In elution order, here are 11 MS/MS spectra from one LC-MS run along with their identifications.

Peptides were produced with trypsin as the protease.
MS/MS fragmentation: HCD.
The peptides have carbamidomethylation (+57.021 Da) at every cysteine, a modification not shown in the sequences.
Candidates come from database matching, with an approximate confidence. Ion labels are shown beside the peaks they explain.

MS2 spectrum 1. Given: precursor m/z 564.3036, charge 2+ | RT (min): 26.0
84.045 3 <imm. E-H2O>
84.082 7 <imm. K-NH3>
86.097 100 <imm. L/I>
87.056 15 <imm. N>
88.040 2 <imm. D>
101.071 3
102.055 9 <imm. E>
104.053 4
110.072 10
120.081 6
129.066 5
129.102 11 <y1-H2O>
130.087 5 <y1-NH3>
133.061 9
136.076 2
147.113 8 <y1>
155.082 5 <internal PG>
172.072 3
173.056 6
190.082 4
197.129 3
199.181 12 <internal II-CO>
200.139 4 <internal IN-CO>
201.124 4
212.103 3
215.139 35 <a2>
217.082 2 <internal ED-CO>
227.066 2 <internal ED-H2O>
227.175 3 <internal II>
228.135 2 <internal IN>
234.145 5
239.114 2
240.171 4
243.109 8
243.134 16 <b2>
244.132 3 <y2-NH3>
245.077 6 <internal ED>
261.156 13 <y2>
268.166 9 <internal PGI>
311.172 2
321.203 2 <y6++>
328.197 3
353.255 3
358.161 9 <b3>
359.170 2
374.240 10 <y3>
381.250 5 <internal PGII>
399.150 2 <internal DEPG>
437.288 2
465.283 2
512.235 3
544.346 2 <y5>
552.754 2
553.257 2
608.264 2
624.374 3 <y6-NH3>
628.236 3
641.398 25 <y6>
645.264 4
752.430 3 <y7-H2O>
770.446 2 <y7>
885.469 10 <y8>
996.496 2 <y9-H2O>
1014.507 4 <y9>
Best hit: LEDEPGIINK, probability 99%
Mods: none
Backbone bonds with an ion: 8 of 9

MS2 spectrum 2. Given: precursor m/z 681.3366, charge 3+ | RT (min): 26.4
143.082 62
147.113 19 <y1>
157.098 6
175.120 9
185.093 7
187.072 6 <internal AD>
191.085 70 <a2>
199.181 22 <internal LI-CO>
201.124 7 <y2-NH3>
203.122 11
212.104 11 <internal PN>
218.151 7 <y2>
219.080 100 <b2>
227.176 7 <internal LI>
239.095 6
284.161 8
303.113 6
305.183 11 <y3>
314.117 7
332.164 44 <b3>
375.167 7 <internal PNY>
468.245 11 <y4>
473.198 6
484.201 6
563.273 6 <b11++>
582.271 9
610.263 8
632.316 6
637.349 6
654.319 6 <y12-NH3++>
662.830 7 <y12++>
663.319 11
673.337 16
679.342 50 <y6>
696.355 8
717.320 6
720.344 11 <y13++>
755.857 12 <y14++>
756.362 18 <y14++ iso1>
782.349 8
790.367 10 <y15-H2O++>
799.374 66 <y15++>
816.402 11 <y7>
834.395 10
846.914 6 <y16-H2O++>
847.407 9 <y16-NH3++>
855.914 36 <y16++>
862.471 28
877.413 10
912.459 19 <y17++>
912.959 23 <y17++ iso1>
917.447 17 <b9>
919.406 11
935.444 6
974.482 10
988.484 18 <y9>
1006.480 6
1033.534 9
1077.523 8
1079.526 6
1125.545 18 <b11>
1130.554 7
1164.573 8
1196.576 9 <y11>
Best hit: SMLISADQAHATHPNYSAK, probability 90%
Mods: none
Backbone bonds with an ion: 16 of 18

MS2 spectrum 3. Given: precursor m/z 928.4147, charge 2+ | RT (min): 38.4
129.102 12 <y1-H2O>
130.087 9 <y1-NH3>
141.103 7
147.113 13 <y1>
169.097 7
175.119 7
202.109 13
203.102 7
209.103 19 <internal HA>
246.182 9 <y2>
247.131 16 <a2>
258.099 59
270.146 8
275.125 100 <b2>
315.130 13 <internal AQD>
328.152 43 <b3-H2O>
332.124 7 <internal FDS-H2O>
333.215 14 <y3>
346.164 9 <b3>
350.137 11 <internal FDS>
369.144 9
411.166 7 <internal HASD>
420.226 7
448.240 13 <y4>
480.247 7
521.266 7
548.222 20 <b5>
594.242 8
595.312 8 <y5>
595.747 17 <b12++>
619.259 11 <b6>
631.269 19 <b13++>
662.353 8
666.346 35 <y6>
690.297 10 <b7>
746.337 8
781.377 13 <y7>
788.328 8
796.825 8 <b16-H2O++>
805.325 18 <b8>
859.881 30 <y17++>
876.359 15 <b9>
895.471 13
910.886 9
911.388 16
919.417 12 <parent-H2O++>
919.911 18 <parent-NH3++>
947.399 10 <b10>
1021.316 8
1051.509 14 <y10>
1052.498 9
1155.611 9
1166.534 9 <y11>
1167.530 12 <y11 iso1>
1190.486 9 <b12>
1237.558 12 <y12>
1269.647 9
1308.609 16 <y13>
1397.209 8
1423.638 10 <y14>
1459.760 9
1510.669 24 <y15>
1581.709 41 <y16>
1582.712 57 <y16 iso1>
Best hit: HHASDAADAAQDAFDSVK, probability 99%
Mods: none
Backbone bonds with an ion: 17 of 17

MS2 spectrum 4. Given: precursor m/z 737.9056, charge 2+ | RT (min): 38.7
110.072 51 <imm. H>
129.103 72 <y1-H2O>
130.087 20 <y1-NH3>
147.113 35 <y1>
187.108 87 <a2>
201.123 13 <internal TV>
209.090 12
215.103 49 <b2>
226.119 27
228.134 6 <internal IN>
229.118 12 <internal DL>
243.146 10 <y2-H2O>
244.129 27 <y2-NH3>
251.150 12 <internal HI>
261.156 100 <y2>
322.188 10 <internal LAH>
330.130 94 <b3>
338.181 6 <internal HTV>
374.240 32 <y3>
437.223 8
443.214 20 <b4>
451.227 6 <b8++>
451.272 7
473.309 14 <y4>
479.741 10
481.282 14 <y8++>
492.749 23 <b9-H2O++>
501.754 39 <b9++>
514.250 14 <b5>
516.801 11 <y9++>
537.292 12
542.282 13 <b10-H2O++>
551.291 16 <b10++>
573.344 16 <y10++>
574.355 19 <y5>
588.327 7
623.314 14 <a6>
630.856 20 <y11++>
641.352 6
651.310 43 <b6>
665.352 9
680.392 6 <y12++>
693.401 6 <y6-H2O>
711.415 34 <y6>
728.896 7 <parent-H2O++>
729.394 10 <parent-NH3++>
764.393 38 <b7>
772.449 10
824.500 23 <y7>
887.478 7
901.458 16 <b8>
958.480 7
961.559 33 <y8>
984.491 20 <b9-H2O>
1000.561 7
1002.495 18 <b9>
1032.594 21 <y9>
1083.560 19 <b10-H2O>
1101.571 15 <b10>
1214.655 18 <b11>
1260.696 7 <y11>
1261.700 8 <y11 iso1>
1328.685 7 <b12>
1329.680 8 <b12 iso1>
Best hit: DVDLAHIHTVINK, probability 99%
Mods: none
Backbone bonds with an ion: 12 of 12

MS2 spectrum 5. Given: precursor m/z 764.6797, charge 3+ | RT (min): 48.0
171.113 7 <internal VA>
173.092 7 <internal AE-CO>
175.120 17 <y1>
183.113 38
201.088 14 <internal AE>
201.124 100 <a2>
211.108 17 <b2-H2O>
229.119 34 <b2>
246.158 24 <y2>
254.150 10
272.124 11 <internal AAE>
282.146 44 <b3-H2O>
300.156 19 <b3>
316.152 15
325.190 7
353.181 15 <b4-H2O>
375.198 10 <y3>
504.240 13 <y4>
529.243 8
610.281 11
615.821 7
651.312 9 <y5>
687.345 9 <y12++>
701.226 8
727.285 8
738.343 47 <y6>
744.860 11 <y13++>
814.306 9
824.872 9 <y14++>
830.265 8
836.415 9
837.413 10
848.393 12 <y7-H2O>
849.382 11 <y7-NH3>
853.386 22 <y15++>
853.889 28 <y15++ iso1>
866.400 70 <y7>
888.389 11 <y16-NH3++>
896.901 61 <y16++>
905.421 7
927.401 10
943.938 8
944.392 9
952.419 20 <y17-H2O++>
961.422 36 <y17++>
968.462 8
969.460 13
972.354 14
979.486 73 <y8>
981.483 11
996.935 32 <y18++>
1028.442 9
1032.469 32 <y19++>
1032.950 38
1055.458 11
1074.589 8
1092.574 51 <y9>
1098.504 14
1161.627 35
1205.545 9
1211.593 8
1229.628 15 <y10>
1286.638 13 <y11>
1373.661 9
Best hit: EVAAESGCDSGHLIQSFEEAR, probability 99%
Mods: only the fixed ones
Backbone bonds with an ion: 19 of 20

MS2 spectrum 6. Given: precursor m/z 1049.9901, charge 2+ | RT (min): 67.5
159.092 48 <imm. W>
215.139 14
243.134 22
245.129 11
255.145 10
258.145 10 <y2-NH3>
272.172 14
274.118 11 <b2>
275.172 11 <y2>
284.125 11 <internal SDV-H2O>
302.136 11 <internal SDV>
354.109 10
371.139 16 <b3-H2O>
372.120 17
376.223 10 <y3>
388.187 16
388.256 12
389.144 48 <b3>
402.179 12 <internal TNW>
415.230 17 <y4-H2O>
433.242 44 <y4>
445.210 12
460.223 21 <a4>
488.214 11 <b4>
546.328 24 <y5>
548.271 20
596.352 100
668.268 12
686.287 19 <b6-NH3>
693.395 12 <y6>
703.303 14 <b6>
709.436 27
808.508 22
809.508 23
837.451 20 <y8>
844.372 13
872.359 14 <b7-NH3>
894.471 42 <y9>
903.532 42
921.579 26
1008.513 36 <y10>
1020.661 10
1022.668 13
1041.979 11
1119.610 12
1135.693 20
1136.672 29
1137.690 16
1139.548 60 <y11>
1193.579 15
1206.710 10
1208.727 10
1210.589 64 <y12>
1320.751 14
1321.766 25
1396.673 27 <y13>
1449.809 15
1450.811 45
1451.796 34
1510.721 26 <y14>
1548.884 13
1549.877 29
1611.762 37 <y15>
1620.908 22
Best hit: WSDVTNWAMNGGSFLGTQK, probability 99%
Mods: none
Backbone bonds with an ion: 15 of 18
Probable co-eluting peptide: ELYAAVENADVIVIPAGVPR [z=2] - b2 243.134, y2 272.172, b5 548.271, y6 596.352, y7 709.436, y8 808.508, y10 1020.661, y11 1135.693, y14 1449.809, y15 1548.884

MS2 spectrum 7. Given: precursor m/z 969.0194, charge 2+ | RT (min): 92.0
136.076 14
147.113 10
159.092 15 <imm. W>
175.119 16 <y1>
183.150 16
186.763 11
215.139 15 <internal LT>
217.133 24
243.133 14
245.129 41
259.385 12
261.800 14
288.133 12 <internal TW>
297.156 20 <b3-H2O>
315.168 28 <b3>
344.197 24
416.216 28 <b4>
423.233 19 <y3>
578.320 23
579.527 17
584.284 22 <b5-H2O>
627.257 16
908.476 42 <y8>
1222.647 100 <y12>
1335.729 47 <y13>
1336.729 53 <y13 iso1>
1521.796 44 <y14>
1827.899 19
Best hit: NSLTWIGGSIVASLDTFR, probability 90%
Mods: none
Backbone bonds with an ion: 7 of 17

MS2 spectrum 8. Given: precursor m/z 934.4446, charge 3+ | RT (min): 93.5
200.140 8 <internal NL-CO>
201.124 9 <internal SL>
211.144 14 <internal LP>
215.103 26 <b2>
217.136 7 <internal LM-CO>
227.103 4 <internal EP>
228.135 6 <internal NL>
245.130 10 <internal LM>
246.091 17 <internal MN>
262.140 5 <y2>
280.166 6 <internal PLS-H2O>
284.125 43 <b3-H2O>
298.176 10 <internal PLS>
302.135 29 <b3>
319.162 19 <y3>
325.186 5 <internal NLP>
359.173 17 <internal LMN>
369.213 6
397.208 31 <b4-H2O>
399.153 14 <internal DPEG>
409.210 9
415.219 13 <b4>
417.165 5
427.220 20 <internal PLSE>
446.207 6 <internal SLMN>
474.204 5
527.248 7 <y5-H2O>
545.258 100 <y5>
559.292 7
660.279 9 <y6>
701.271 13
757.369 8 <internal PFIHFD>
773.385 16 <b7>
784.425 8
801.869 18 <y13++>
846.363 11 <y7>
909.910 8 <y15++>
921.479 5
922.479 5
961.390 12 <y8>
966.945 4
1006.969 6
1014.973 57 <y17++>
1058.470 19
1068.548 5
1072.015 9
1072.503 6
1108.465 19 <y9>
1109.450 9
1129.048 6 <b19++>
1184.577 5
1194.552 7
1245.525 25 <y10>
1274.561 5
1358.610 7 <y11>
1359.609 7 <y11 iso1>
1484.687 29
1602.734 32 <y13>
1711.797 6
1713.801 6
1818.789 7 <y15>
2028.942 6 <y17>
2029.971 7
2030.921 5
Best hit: DVSLMNLPLSEPFIHFDWDPEGDK, probability 99%
Mods: none
Backbone bonds with an ion: 15 of 23

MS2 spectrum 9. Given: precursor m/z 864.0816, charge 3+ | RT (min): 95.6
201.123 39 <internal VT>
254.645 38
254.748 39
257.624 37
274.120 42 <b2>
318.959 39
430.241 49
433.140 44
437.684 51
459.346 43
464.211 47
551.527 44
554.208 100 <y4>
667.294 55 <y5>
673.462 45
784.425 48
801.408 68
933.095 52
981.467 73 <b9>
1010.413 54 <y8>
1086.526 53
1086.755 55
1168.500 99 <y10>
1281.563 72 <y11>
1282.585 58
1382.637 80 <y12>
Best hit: ICIASHGELQVTLSADDLLSCCK, probability 90%
Mods: only the fixed ones
Backbone bonds with an ion: 8 of 22

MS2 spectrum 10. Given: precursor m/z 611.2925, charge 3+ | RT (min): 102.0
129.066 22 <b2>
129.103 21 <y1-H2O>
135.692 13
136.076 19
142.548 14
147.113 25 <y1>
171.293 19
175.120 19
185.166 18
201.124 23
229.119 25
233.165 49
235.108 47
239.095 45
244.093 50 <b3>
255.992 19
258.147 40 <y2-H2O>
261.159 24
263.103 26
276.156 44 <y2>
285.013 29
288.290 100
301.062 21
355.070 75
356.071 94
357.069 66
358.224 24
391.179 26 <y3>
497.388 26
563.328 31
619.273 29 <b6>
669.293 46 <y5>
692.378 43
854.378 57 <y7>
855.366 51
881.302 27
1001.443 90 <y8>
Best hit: GADFLDIVFGQFMDEK, probability 99%
Mods: none
Backbone bonds with an ion: 9 of 15

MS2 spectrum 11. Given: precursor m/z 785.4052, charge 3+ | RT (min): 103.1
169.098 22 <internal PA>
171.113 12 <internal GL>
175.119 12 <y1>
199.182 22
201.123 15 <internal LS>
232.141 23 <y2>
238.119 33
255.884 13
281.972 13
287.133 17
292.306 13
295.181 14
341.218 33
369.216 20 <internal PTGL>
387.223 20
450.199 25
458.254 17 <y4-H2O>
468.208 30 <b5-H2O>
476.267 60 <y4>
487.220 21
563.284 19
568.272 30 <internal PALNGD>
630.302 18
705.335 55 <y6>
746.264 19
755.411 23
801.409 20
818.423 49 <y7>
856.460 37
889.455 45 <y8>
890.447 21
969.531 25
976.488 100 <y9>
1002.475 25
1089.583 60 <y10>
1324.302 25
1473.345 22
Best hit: [Acetyl]-STPTGLPALNGDVLSAINDMIGR, probability 90%
Mods: acetylation on the N-terminus
Backbone bonds with an ion: 8 of 22